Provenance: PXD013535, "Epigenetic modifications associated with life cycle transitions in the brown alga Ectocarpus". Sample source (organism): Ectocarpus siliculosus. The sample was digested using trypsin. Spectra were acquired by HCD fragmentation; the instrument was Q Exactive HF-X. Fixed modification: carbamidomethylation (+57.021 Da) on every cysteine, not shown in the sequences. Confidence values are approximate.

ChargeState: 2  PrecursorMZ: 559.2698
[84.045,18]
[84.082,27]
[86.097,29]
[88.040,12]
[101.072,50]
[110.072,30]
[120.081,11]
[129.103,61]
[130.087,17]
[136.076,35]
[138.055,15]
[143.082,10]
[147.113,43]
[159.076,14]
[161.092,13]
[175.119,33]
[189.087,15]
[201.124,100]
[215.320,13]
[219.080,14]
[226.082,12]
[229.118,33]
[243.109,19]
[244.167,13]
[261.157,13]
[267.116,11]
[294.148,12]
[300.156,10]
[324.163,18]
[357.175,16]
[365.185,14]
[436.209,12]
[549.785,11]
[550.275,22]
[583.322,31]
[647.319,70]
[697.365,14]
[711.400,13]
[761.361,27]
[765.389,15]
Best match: DLQNPGQAM(+15.99)K
Confidence: 0.99
Runners-up: none
Modifications: oxidation on M9
Formula: C45H76N14O17S
Monoisotopic mass: 1116.5234 Da
Matched intensity: 66%
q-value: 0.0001
Protein: Uncharacterized protein (Esi_0308_0008, D7FWL1)
Residues: 24-33
Identified fragments: y1+ at 147.113, y2+ at 294.148, y3+ at 365.185, y6+ at 647.319, y6++ at 324.163, y7+ at 761.361, b2+ at 229.118, b3+ at 357.175, y1-H2O+ at 129.103, y1-NH3+ at 130.087, y6-CH4SO+ at 583.322, y7-CH4SO+ at 697.365, a1+ at 88.040, a2+ at 201.124, internal AM(+15.99) at 219.080, internal QN at 243.109, immonium Q-NH3 at 84.045, immonium K-NH3 at 84.082, immonium L/I at 86.097, immonium Q at 101.072